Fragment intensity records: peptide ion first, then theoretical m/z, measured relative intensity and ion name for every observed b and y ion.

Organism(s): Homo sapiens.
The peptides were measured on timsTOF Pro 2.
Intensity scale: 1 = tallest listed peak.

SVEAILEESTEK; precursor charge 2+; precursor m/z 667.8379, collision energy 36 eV
316.150/1.000 [b3] 377.203/0.496 [y3] 387.187/0.281 [b4] 464.235/0.834 [y4]
500.271/0.517 [b5] 593.278/0.483 [y5] 613.356/0.306 [b6] 722.320/0.525 [y6]
742.398/0.479 [b7] 835.404/0.686 [y7] 871.441/0.624 [b8] 948.488/0.649 [y8]
1019.526/0.384 [y9] 1148.568/0.463 [y10] 1188.563/0.413 [b11]

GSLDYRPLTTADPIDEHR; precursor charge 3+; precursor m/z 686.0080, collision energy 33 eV
312.178/0.349 [y2] 346.672/0.868 [b6++] 373.172/0.559 [b4] 383.696/1.000 [y6++]
441.220/0.413 [y3] 476.728/0.690 [y8++] 527.252/0.737 [y9++] 556.247/0.491 [y4]
588.306/0.683 [b11++] 669.331/0.310 [y5] 692.336/0.399 [b6] 694.346/0.495 [b13++]
766.384/0.758 [y6] 842.426/0.185 [y14++] 881.411/0.214 [y7] 899.940/0.406 [y15++]
902.473/0.089 [b8] 952.448/0.616 [y8] 956.482/0.470 [y16++] 1003.521/0.228 [b9]
1053.496/0.534 [y9] 1104.568/0.249 [b10] 1175.605/0.502 [b11] 1290.632/0.391 [b12]

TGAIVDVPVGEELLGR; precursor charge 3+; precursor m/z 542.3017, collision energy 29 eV
485.272/1.000 [y9++] 587.351/0.570 [y5] 656.361/0.682 [b7] 773.415/0.425 [y7]
872.484/0.369 [y8] 969.536/0.575 [y9]

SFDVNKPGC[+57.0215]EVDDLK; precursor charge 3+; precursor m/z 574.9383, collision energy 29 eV
260.197/0.434 [y2] 350.135/0.521 [b3] 375.224/0.324 [y3] 449.203/0.426 [b4]
563.246/0.316 [b5] 580.784/0.439 [y10++] 589.319/0.239 [y5] 617.282/0.239 [b11++]
637.806/0.641 [y11++] 687.340/0.423 [y12++] 718.362/0.279 [y6] 744.854/1.000 [y13++]
818.388/0.333 [y14++] 878.392/0.298 [y7] 935.414/0.245 [y8] 1032.467/0.431 [y9]
1160.562/0.301 [y10]

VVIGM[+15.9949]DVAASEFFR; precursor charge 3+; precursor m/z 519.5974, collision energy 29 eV
322.187/0.344 [y2] 369.250/0.313 [b4] 469.256/0.420 [y3] 516.285/0.140 [b5]
598.298/0.247 [y4] 631.312/0.563 [b6] 685.330/0.316 [y5] 730.380/0.292 [b7]
756.367/0.575 [y6] 801.417/0.264 [b8] 827.405/1.000 [y7] 872.455/0.233 [b9]
926.473/0.219 [y8] 1188.535/0.221 [y10]

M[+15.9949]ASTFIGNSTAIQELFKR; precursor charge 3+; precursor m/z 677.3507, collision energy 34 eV
303.214/1.000 [y2] 407.159/0.527 [b4] 450.282/0.403 [y3] 554.228/0.452 [b5]
563.366/0.639 [y4] 667.312/0.523 [b6] 682.370/0.614 [y12++] 692.409/0.568 [y5]
724.333/0.598 [b7] 738.912/0.722 [y13++] 812.446/0.768 [y14++] 820.468/0.540 [y6]
838.376/0.390 [b8] 862.970/0.614 [y15++] 933.552/0.394 [y7] 1004.589/0.232 [y8]
1105.636/0.324 [y9] 1363.733/0.299 [y12]

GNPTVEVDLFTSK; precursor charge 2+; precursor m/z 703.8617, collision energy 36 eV
234.145/0.084 [y2] 269.124/0.056 [b3] 335.193/0.212 [y3] 370.172/0.139 [b4]
469.241/0.095 [b5] 482.261/0.257 [y4] 595.345/0.182 [y5] 598.283/0.102 [b6]
697.352/0.054 [b7] 710.372/0.284 [y6] 809.440/0.479 [y7] 812.378/0.022 [b8]
925.463/0.048 [b9] 938.483/1.000 [y8] 1037.551/0.313 [y9] 1072.531/0.019 [b10]
1138.599/0.124 [y10] 1173.579/0.018 [b11] 1235.652/0.135 [y11]

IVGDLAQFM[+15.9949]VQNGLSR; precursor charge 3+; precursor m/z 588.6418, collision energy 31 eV
213.160/0.177 [b2] 262.151/0.125 [y2] 270.181/0.141 [b3] 385.208/0.443 [b4]
387.217/0.214 [y7++] 432.257/0.395 [y4] 498.292/0.175 [b5] 534.269/0.224 [y9++]
546.299/1.000 [y5] 569.329/0.246 [b6] 598.298/0.206 [y10++] 633.817/0.393 [y11++]
674.358/0.663 [y6] 697.388/0.443 [b7] 773.426/0.492 [y7] 776.383/0.184 [y14++]
825.917/0.163 [y15++] 844.456/0.254 [b8] 920.462/0.297 [y8] 991.492/0.167 [b9]
1067.530/0.197 [y9] 1195.589/0.192 [y10] 1266.626/0.155 [y11]

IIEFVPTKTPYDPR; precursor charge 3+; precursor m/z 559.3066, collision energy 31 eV
272.172/1.000 [y2] 356.218/0.529 [b3] 537.783/0.702 [y9++] 550.262/0.633 [y4]
647.315/0.381 [y5] 748.362/0.360 [y6] 781.914/0.464 [y13++] 876.457/0.421 [y7]
1074.558/0.442 [y9]

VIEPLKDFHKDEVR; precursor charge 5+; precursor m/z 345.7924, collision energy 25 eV
274.187/0.611 [y2] 392.209/0.958 [y6++] 403.230/0.819 [y3] 465.743/1.000 [y7++]
518.257/0.881 [y4] 523.257/0.901 [y8++] 643.846/0.762 [y10++] 646.352/0.751 [y5]
783.411/0.591 [y6] 930.479/0.295 [y7] 1045.506/0.580 [y8] 1173.601/0.207 [y9]

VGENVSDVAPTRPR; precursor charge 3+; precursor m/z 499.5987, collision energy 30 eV
265.164/0.290 [y4++] 272.172/0.719 [y2] 398.743/0.618 [y7++] 400.183/0.328 [b4]
456.257/0.160 [y8++] 499.251/0.364 [b5] 499.773/0.710 [y9++] 549.307/0.544 [y10++]
606.328/1.000 [y11++] 626.373/0.509 [y5] 661.839/0.453 [b13++] 670.849/0.846 [y12++]
697.410/0.461 [y6] 699.360/0.562 [y13++] 796.479/0.314 [y7] 871.416/0.246 [b9]
998.538/0.169 [y9] 1097.606/0.204 [y10]

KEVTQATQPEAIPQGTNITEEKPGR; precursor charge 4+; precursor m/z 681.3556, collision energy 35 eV
329.193/0.246 [y3] 357.213/0.166 [b3] 408.714/0.192 [y7++] 457.288/0.237 [y4]
458.261/0.149 [b4] 465.256/0.341 [y8++] 556.783/0.278 [b10++] 586.320/0.284 [b5]
586.331/0.123 [y5] 592.301/0.349 [b11++] 601.312/0.181 [y11++] 657.357/0.228 [b6]
665.341/0.478 [y12++] 697.370/0.131 [b13++] 713.868/1.000 [y13++] 715.373/0.346 [y6]
758.404/0.264 [b7] 761.399/0.166 [b14++] 805.928/0.257 [y15++] 816.421/0.415 [y7]
840.434/0.137 [b16++] 870.450/0.181 [y16++] 886.463/0.301 [b8] 897.455/0.030 [b17++]
918.976/0.249 [y17++] 929.505/0.233 [y8] 983.005/0.144 [y18++] 983.516/0.119 [b9]
1043.548/0.052 [y9] 1112.558/0.253 [b10] 1144.596/0.116 [y10] 1183.595/0.103 [b11]
1183.601/0.166 [y22++] 1201.617/0.130 [y11] 1296.679/0.062 [b12] 1297.656/0.131 [y24++]
1329.676/0.126 [y12] 1426.729/0.190 [y13]

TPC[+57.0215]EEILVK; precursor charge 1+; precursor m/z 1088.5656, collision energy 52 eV
488.181/0.778 [b4] 601.392/0.850 [y5] 617.224/0.557 [b5] 730.308/1.000 [b6]
730.435/0.437 [y6] 843.392/0.880 [b7] 890.465/0.521 [y7] 942.460/0.743 [b8]

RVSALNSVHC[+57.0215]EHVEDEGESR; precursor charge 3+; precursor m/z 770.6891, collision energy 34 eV
262.151/1.000 [y2] 527.330/0.638 [b5] 627.306/0.268 [b11++] 641.373/0.549 [b6]
745.370/0.268 [b13++] 809.891/0.558 [b14++] 821.327/0.383 [y7] 827.473/0.379 [b8]
867.405/0.264 [b15++] 964.532/0.345 [b9] 1024.958/0.375 [b18++] 1057.454/0.196 [y9]
1186.497/0.332 [y10] 1483.587/0.459 [y12]